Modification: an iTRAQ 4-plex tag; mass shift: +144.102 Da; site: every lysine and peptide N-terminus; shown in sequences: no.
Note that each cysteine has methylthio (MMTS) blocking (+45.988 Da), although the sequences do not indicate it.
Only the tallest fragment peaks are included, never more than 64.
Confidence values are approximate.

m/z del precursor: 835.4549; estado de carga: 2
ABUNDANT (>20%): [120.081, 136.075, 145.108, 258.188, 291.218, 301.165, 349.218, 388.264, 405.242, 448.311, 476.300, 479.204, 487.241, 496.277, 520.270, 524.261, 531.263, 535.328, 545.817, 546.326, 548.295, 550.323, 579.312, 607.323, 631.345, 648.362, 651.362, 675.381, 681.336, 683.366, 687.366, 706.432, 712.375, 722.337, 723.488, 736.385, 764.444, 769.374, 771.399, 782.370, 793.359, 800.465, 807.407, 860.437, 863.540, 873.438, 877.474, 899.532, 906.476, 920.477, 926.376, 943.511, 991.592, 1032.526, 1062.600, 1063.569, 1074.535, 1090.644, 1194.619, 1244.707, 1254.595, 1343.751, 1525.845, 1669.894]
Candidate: LAFMEAVLTGMAK (99%)
Monoisotopic mass: 1668.9187 Da | Error: -14.0 ppm | Matched intensity: 26% | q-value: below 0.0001 | Protein: Phosphoketolase (DN052_07850, A0A2W1K3I8) | Location: 276-288 | Species: Acidithiobacillus ferrooxidans | Precursor neutral mass: 1668.895 Da | Stretches of unproven order: A2-F3, M4-E5, G10-A12
Annotated peaks:
m/z 291.218: y1
m/z 736.385: b5
m/z 1194.619: y10
m/z 764.444: y6
m/z 476.300: b3
m/z 906.476: b7
m/z 807.407: b6
m/z 651.362: y5
m/z 145.108: tag ion
m/z 550.323: y4
m/z 120.081: Imm-F
m/z 448.311: a3
m/z 258.188: b1

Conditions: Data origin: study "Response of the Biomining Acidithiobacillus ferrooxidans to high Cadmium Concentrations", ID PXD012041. Origin (species): Acidithiobacillus ferrooxidans ATCC 53993. Sample conditions: strain: ATCC 53993; material: cells; itraq mix: control (114), adapted to 100 mM CdSO4 (115), 60 min shock in 75 mM CdSO4 (116). Digestion: trypsin. Recorded on TripleTOF 5600.